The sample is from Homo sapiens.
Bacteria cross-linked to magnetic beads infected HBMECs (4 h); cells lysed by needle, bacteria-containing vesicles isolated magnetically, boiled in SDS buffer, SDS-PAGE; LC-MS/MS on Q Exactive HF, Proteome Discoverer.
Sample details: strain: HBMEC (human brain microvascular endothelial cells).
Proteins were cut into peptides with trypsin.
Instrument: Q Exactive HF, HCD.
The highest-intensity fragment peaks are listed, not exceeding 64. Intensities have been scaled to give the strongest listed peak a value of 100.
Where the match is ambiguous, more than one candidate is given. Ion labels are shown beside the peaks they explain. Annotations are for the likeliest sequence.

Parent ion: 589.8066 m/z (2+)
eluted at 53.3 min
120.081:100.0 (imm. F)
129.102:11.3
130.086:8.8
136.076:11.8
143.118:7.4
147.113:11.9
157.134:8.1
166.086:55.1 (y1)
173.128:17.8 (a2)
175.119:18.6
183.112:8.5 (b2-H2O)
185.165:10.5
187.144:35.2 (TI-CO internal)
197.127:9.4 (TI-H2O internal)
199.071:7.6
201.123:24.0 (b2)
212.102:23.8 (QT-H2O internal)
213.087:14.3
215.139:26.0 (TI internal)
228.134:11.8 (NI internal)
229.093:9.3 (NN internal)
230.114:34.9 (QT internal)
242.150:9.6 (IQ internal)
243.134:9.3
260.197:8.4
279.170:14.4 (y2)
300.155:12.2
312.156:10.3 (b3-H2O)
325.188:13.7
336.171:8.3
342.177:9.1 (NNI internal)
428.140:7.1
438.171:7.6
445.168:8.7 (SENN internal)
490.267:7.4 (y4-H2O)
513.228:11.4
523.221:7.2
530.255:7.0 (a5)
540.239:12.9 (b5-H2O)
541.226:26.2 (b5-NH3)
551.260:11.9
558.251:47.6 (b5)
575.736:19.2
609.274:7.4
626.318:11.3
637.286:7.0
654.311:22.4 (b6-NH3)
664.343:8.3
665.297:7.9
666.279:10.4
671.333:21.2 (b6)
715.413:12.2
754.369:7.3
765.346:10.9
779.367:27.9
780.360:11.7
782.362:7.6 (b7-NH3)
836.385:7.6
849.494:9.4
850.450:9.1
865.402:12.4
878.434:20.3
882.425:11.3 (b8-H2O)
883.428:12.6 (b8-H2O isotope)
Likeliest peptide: LSENNIQTIF (near certain, 99%)
Mods: none; Formula: C52H83N13O18; Share of listed intensity explained: 59%; From protein: Integrin beta-1 (ITGB1, P05556); Protein positions: 326-335; Measured neutral mass: 1177.599 Da; Termini: one end was not made by the enzyme